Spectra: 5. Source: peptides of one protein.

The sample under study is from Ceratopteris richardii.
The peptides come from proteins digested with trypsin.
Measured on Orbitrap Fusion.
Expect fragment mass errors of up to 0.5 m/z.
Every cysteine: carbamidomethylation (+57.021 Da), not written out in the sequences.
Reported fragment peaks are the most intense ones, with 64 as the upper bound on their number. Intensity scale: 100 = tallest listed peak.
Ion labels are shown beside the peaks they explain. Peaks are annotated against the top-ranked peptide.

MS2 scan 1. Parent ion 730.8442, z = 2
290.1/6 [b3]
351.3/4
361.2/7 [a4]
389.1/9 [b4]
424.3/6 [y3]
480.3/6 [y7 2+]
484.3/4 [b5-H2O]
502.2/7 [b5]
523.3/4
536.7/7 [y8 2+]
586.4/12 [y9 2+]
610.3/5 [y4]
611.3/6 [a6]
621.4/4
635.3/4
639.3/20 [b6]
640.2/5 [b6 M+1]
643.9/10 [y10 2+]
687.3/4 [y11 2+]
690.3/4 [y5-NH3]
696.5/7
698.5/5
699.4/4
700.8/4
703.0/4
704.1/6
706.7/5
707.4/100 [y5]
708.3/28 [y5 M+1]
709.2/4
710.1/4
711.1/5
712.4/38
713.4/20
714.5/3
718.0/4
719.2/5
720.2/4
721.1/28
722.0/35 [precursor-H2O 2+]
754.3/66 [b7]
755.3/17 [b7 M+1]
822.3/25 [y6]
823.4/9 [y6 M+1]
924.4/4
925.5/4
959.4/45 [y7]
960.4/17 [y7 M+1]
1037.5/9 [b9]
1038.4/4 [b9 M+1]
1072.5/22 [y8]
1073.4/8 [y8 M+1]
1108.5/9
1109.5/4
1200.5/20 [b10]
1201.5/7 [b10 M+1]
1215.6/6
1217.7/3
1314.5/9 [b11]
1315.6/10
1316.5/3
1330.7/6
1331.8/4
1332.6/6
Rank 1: SSDVLHDPWYNK
ID confidence: 99%
Other candidates: n/a

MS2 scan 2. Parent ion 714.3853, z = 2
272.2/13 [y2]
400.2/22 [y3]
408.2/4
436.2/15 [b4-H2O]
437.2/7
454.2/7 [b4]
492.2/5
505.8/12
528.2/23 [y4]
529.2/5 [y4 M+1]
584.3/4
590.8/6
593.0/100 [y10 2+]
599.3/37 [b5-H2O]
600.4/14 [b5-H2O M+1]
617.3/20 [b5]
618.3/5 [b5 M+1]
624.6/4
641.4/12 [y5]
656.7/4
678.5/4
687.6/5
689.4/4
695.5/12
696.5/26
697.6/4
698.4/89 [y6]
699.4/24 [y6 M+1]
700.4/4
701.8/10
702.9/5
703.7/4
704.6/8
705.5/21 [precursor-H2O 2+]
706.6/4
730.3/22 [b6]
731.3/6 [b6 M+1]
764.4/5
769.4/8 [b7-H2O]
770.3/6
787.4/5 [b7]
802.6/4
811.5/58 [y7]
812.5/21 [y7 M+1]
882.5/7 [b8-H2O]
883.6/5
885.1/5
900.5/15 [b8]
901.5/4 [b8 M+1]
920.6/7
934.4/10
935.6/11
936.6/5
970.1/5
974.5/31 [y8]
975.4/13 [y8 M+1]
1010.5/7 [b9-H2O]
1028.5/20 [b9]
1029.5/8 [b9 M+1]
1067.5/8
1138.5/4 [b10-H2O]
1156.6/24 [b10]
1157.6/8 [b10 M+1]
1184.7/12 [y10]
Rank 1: ENPLYLGLQQPR
ID confidence: 99%
Other candidates: n/a

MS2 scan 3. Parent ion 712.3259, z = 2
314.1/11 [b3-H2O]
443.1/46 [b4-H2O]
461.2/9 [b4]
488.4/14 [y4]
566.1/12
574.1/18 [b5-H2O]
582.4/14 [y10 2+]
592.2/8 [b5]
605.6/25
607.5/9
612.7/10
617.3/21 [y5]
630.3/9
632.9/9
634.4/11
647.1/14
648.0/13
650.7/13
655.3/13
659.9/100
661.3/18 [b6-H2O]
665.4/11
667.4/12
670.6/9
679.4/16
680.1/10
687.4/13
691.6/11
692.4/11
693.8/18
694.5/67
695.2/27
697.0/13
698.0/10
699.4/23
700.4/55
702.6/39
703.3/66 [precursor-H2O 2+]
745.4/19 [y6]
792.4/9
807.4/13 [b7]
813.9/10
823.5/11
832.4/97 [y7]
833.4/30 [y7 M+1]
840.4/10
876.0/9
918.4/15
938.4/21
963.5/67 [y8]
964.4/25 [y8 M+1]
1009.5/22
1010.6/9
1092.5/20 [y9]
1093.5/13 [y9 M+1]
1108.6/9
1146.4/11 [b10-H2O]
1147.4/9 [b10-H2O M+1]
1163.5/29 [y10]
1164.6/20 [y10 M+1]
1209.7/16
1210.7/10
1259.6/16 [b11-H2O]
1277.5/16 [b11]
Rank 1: EMAEMSQEDILK
ID confidence: 99%
Other candidates: n/a

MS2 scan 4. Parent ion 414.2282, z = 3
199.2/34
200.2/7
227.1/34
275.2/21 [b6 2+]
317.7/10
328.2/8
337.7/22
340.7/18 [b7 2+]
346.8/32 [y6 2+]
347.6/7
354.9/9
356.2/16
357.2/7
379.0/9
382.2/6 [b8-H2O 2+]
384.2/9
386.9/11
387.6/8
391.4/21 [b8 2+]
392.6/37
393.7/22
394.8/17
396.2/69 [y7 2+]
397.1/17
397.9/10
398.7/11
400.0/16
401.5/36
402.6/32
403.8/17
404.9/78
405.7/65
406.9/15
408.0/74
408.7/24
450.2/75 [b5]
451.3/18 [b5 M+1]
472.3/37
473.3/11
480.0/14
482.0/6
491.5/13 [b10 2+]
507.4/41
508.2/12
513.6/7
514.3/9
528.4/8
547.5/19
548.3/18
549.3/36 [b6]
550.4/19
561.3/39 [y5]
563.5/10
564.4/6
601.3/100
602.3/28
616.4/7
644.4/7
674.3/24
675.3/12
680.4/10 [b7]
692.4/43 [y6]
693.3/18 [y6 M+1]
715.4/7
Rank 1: HVAAAVMTEAIK
ID confidence: 98%
Other candidates: n/a

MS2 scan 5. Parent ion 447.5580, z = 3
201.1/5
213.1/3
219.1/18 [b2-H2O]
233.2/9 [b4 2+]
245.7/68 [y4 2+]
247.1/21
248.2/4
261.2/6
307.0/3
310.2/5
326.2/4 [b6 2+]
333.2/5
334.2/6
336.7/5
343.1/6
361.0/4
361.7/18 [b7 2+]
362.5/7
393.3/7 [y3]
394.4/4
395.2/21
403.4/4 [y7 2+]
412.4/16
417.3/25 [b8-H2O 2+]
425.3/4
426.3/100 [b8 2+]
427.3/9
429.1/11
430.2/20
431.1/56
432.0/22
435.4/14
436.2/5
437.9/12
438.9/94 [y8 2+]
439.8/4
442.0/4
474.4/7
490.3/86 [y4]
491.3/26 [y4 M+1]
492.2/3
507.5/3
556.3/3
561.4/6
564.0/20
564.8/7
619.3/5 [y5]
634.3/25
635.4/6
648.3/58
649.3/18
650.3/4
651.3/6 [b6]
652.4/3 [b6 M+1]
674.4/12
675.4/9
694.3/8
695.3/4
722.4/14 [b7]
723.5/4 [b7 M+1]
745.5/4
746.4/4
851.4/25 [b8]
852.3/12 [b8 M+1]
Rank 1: VHIDADAEPFAR
ID confidence: 99%
Other candidates: n/a

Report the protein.
Malic enzyme (KP509_22G025900, A0A8T2S3G5).

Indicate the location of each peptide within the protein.
SSDVLHDPWYNK (42-53), ENPLYLGLQQPR (241-252), VHIDADAEPFAR (388-399), HVAAAVMTEAIK (562-573), EMAEMSQEDILK (587-598).

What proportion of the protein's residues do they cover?
The covered part amounts to 60 of 617 residues (10%).